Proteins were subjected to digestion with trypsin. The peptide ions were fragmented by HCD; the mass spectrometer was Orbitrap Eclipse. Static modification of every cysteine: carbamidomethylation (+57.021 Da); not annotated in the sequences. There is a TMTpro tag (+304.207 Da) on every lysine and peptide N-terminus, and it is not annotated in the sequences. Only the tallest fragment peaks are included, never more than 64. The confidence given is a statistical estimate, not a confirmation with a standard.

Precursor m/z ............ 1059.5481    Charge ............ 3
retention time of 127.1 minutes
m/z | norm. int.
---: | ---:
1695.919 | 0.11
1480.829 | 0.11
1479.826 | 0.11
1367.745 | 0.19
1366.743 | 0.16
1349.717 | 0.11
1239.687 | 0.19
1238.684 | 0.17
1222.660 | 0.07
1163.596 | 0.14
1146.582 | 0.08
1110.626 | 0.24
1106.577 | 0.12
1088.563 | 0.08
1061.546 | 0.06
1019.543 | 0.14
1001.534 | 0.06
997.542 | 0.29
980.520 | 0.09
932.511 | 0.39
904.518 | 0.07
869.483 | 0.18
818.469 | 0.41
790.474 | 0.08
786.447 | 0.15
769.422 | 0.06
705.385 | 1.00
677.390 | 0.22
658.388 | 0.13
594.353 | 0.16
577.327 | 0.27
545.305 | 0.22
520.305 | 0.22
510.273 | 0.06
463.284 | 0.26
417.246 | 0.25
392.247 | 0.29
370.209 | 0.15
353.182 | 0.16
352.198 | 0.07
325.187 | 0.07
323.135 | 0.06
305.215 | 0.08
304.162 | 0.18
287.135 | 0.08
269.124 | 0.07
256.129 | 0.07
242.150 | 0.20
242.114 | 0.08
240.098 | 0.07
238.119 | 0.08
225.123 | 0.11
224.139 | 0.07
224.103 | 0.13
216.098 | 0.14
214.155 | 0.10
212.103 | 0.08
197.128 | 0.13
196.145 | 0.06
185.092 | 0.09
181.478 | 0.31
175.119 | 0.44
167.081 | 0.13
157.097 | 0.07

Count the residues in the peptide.
It has 27 residues.

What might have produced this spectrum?
SAGGQLNSSGPSASQLQQLQM(ox)QLQLER - 0.99

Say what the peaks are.
157.097 int(PS-CO), 167.081 int(PS-H2O), 175.119 y1+, 185.092 int(PS), 214.155 int(QL-CO), 216.098 int(SQ), 224.103 int(SGP-H2O), 238.119 int(PSA-H2O), 242.114 int(SGP), 242.150 int(QL), 256.129 int(PSA), 287.135 y2-NH3+, 304.162 y2+, 305.215 tag ion, 370.209 int(QLQ), 392.247 b1+, 417.246 y3+, 463.284 b2+, 520.305 b3+, 545.305 y4+, 577.327 b4+, 658.388 y5+, 677.390 a5+, 705.385 b5+, 769.422 y6-NH3+, 786.447 y6+, 790.474 a6+, 818.469 b6+, 869.483 y7-CH4SO+, 904.518 a7+, 932.511 b7+, 997.542 y8-CH4SO+, 1001.534 b8-H2O+, 1019.543 b8+, 1061.546 y8+, 1088.563 b9-H2O+, 1106.577 b9+, 1110.626 y9-CH4SO+, 1146.582 b10-NH3+, 1163.596 b10+, 1238.684 y10-CH4SO+, 1239.687 y10-CH4SO+ M+1, 1366.743 y11-CH4SO+, 1367.745 y11-CH4SO+ M+1, 1479.826 y12-CH4SO+, 1480.829 y12-CH4SO+ M+1